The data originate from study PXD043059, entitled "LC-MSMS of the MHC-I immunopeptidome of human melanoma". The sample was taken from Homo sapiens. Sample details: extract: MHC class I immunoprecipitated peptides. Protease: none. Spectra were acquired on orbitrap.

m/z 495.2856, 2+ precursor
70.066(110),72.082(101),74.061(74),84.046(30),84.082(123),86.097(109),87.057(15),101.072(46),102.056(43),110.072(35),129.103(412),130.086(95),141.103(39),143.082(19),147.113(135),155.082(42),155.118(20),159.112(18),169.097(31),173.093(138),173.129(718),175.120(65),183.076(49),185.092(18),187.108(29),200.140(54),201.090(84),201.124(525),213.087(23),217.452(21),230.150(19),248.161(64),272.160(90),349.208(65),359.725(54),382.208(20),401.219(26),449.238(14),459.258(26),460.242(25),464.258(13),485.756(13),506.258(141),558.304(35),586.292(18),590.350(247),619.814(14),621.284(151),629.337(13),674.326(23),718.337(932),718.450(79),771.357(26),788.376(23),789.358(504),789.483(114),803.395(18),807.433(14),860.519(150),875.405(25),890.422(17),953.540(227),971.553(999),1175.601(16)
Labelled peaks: 147.11 y1 +K, 248.16 y2 +T, 349.21 y3 +T, 590.35 y5 +LQ, 718.45 y6 +K, 359.73 y6++, 789.48 y7 +A, 860.52 y8 +A, 201.09 b2 +EA, 129.10 y1-H2O, 130.09 y1-NH3, 230.15 y2-H2O, 459.26 y4-H2O, 460.24 y4-NH3, 183.08 b2-H2O, 382.21 b4-H2O, 102.06 a1, 173.09 a2, 74.06 imm. T, 84.05 imm. E-H2O, 84.08 imm. K-NH3, 86.10 imm. L/I, 101.07 imm. Q
Best match: EAAKLQTTK
Conf.: 99%
Calculated monoisotopic mass: 988.5553 Da
Matched intensity: 30%
Cleavages seen: 7 of 8
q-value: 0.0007
Precursor neutral mass: 988.557 Da
Probably co-isolated: TVAPDGSQSK, 2+, precursor 495.25. Ions: 201.12 b2, 272.16 b3, 449.24 y4, 506.26 y5, 621.28 y6, 718.34 y7